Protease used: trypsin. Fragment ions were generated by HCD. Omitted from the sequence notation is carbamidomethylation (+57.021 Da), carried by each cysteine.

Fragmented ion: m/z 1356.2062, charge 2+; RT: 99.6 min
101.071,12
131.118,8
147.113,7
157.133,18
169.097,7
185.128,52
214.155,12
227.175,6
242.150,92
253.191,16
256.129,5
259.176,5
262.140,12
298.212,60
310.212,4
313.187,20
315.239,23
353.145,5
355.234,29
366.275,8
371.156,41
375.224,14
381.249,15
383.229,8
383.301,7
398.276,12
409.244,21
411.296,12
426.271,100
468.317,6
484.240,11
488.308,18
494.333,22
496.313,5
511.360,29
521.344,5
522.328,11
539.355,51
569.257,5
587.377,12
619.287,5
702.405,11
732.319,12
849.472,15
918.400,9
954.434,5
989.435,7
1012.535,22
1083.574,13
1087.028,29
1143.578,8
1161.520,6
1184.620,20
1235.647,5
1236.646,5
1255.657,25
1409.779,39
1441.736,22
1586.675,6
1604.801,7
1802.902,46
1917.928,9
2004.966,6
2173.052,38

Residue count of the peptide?
24 residues.

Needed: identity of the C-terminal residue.
The residue is lysine (K).

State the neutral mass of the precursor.
First m/z − 1.00728, then × 2: 2710.398 Da.

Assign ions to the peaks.
  147.11 y1 +K
  262.14 y2 +D
  375.22 y3 +L
  488.31 y4 +L
  587.38 y5 +V
  702.41 y6 +D
  849.47 y7 +F
  1012.54 y8 +Y
  1083.57 y9 +A
  1184.62 y10 +T
  1255.66 y11 +A
  1441.74 y12 +W
  1604.80 y13 +Y
  1802.90 y15 +PT
  1917.93 y16 +D
  2004.97 y17 +S
  2173.05 y19 +PA
  1087.03 y19(2+)
  1143.58 y20(2+) +L
  185.13 b2 +AL
  298.21 b3 +L
  426.27 b4 +Q
  539.36 b5 +L
  409.24 b4-17
  521.34 b5-18
  522.33 b5-17
  157.13 a2
  398.28 a4
  511.36 a5
  169.10 internal-PA
  214.16 internal-LQ-28
  227.18 internal-LL
  242.15 internal-LQ
  256.13 internal-PAS
  355.23 internal-LLQ
  371.16 internal-PASD
  468.32 internal-LLQL
  569.26 internal-PASDPT
  619.29 internal-PTYWA
  101.07 imm Q

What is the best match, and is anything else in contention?
ALLQLPASDPTYWATAYFDVLLDK
Est. probability: 99%

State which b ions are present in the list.
b2, b3, b4 and b5.

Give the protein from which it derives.
Protein mab-21-like 4 (MAB21L4, Q08AI8), residues 394 to 417.

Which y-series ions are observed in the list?
y1, y2, y3, y4, y5, y6, y7, y8, y9, y10, y11, y12, y13, y15, y16, y17, y19 and y20.

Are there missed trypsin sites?
It has none.